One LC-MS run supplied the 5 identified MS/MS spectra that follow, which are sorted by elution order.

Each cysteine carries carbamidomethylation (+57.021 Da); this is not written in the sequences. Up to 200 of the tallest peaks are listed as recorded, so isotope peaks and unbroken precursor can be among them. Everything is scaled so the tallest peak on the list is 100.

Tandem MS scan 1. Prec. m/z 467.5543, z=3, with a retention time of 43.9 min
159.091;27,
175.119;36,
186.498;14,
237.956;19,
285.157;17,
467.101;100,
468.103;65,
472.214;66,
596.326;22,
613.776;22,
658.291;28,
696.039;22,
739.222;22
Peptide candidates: {"RDAEWM(+15.99)GQVHR": "90%"}
Modified residues: oxidation on M6; Elemental formula: C58H89N21O18S; Calculated monoisotopic mass: 1399.6415 Da; Intensity explained: 47%; Residues whose order the peaks leave open: R1-E4, G7-H10
Labelled peaks: 175.119 y1; 596.326 y5; 472.214 b4; 658.291 b5; 613.776 b10 2+; 285.157 int. GQV; 159.091 immonium W

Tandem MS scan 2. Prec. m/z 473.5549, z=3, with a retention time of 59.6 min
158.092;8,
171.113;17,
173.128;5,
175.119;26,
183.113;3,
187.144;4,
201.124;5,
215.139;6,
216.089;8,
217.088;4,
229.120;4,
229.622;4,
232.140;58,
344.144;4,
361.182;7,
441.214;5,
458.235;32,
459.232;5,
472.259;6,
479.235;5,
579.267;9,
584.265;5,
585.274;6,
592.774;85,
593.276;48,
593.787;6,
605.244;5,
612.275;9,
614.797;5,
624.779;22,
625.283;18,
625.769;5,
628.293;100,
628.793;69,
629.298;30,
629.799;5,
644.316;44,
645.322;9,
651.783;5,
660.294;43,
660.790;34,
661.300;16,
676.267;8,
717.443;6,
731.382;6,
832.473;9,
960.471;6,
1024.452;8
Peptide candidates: {"VAGM(+15.99)ERDWPEGR": "99%"}
Modified residues: oxidation on M4; Elemental formula: C59H91N19O20S; Calculated monoisotopic mass: 1417.6408 Da; Intensity explained: 79%; Residues whose order the peaks leave open: G3-D7
Labelled peaks: 175.119 y1; 232.140 y2; 361.182 y3; 458.235 y4; 644.316 y5; 624.779 y10 2+; 660.294 y11 2+; 171.113 b2; 158.092 y1-NH3; 441.214 y4-NH3; 592.774 y10-CH4SO 2+; 628.293 y11-CH4SO 2+; 651.783 y11-NH3 2+; 593.276 y10-CH4SO 2+ 13C; 625.283 y10 2+ 13C; 628.793 y11-CH4SO 2+ 13C; 629.298 y11-CH4SO 2+ 13C2; 629.799 y11-CH4SO 2+ 13C3; 645.322 y5 13C; 660.790 y11 2+ 13C

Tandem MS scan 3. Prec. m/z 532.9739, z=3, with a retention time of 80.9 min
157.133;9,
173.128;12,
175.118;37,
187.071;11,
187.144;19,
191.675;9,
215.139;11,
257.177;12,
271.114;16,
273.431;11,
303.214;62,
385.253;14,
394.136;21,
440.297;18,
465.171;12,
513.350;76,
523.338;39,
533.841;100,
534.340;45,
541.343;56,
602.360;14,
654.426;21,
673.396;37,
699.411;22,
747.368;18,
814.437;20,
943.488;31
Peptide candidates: {"RAIVTLEDGEPIRK": "99%"}
Modified residues: none; Elemental formula: C69H121N21O22; Calculated monoisotopic mass: 1595.8995 Da; Intensity explained: 53%; Residues whose order the peaks leave open: R1-V4, G9-E10, P11-I12, R13-K14
Labelled peaks: 303.214 y2; 513.350 y4; 257.177 y4 2+; 699.411 y6; 814.437 y7; 943.488 y8; 440.297 b4; 541.343 b5; 654.426 b6; 523.338 b5-H2O; 187.071 int. GE; 187.144 int. TL-CO; 215.139 int. TL

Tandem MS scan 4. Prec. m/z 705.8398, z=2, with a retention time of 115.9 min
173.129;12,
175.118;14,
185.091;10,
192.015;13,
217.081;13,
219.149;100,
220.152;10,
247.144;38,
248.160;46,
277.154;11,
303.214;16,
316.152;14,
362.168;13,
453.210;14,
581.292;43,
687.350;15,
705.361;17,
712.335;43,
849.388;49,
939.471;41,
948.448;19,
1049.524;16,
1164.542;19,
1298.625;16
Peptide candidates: {"FVDTVHMFGETK": "99%"}
Modified residues: none; Elemental formula: C64H95N15O19S; Calculated monoisotopic mass: 1409.6649 Da; Intensity explained: 73%; Residues whose order the peaks leave open: F1-V2, F8-E10, T11-K12
Labelled peaks: 248.160 y2; 581.292 y5; 712.335 y6; 849.388 y7; 948.448 y8; 1049.524 y9; 1164.542 y10; 247.144 b2; 362.168 b3; 219.149 a2; 217.081 int. DT; 316.152 int. VDT; 453.210 int. DTVH; 220.152 a2 13C

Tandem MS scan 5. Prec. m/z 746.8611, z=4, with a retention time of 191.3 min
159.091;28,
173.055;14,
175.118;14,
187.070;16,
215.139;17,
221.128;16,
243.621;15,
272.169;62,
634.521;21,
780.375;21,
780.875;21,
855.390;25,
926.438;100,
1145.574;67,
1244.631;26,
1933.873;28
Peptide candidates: {"YRAEYTAAIEAWGEEVTECLNQKPR": "90%"}
Modified residues: only the fixed ones; Elemental formula: C130H198N36O43S; Calculated monoisotopic mass: 2983.4134 Da; Intensity explained: 78%; Residues whose order the peaks leave open: Y1-A7, I9-W12, G13-E15, T17-K23
Labelled peaks: 175.118 y1; 272.169 y2; 1145.574 y9; 1244.631 y10; 780.375 y13 2+; 855.390 b7; 926.438 b8; 187.070 int. GE; 159.091 immonium W; 780.875 y13 2+ 13C

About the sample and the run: The sample: organism: Trichodesmium; material: colonies of mixed morphology; setting: open ocean surface, subtropical Atlantic; extract: SDS protein extract, tryptic digest. The protein sample was treated with trypsin for digestion. The experiment used Q Exactive HF as its mass spectrometer.